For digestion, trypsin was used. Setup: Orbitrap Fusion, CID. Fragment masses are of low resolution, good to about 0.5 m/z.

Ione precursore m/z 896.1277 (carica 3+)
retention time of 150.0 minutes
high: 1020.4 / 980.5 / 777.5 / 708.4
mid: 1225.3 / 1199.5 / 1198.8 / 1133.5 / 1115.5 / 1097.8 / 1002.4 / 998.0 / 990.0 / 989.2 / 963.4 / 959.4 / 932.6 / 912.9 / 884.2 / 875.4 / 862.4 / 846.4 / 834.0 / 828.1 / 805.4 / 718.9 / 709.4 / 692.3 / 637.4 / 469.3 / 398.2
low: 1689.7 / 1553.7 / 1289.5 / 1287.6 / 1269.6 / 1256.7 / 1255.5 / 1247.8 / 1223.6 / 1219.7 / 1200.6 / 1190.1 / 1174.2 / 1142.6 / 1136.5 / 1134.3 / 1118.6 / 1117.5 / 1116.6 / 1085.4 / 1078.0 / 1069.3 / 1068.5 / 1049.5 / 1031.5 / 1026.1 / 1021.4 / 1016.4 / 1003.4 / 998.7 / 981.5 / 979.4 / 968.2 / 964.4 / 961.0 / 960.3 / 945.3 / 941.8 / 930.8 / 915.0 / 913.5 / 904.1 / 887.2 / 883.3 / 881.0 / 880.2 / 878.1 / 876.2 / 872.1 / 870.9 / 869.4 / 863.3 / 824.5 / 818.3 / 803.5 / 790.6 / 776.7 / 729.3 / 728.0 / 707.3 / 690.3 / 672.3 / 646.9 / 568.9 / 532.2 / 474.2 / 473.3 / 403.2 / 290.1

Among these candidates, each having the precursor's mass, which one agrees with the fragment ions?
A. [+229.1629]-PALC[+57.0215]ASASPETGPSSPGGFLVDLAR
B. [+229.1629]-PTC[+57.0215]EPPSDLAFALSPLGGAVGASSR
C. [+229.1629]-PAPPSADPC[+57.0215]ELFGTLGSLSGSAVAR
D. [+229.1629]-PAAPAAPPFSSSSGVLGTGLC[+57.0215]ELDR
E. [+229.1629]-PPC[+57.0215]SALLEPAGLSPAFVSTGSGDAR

Selected: D, [+229.1629]-PAAPAAPPFSSSSGVLGTGLC[+57.0215]ELDR. Match counts for b and y ions: 2 for A, 2 for B, 6 for C, 20 for D and 2 for E.

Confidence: confident, 99%
Fragment assignments:
y(2) 290.1
b(2) 398.2
b(3) 469.3
y(4) 532.2
b(5) 637.4
y(5) 692.3
b(6) 708.4
b(6)+i 709.4
b(14)-H2O(2+) 718.9
b(14)(2+) 728.0
b(15)(2+) 777.5
y(6) 805.4
b(16)(2+) 834.0
y(7) 862.4
y(7)+i 863.3
b(18)(2+) 912.9
b(19)-H2O(2+) or y(18)-H2O(2+) 932.6
b(19)(2+) or y(18)(2+) 941.8
y(8) 963.4
y(8)+i 964.4
b(20)-H2O(2+) 989.2
b(20)(2+) 998.0
y(9)-H2O 1002.4
y(9)-H2O+i 1003.4
y(9) 1020.4
y(9)+i 1021.4
b(21)(2+) 1078.0
y(10)-H2O 1115.5
y(10) 1133.5
y(10)+i 1134.3
b(22)(2+) 1142.6
b(23)-H2O(2+) 1190.1
b(23)(2+) 1199.5
b(11) 1223.6
b(24)(2+) 1256.7
y(12) 1289.5
b(15) 1553.7